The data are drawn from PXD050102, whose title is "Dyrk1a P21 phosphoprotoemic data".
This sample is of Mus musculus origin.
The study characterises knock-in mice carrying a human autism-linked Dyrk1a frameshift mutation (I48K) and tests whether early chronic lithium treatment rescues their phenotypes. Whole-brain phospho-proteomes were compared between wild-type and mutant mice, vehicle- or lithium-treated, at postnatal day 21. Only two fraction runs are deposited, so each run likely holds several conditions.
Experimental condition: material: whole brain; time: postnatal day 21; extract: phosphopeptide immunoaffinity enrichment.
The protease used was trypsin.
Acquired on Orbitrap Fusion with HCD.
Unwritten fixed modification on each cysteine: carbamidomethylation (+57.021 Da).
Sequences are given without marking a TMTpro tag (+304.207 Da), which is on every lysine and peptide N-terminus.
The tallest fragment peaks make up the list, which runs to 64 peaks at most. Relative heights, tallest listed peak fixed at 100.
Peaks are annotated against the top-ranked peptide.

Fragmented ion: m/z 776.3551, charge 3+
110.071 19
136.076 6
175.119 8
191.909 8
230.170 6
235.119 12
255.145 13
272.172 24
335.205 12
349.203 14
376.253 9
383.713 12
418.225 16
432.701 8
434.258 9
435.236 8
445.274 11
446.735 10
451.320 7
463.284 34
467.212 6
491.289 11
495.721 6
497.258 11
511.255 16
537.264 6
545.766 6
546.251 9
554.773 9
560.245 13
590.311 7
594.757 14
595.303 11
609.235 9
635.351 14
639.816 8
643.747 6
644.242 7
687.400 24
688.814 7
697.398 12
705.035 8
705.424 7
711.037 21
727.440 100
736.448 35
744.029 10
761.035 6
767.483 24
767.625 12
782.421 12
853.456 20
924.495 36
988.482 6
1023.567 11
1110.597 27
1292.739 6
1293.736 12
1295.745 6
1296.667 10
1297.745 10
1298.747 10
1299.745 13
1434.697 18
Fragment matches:
110.071	imm. H
136.076	imm. Y
175.119	y1
235.119	internal PH
255.145	y2-NH3
272.172	y2
349.203	b4++
376.253	b1
383.713	b5-H3PO4++
418.225	y7-H2O++
432.701	b5++
435.236	y3
445.274	b2-H2O
463.284	b2
467.212	b6-H3PO4++
495.721	b7-H3PO4++
511.255	internal FSLY
560.245	b8-H3PO4++
609.235	b8++
635.351	y5
643.747	b9-H2O++
688.814	b11-H3PO4++
697.398	b4
782.421	y6
853.456	y7
924.495	y8
1023.567	y9
1110.597	y10
1296.667	y12
What it could be:
* ASPHS(ph)S(ph)GESVAAFSLYPR, 99%
PTMs: phosphorylation on S5 and phosphorylation on S6 | Formula: C90[13C]7H150N24[15N]2O36P2 | Precursor error: +3.3 ppm | Matched intensity: 45% | Bonds covered: 14 of 17 | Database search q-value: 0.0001 | From protein: Potassium/sodium hyperpolarization-activated cyclic nucleotide-gated channel 4 (Hcn4, O70507) | Organism: Mus musculus | Observed mass: 2326.043 Da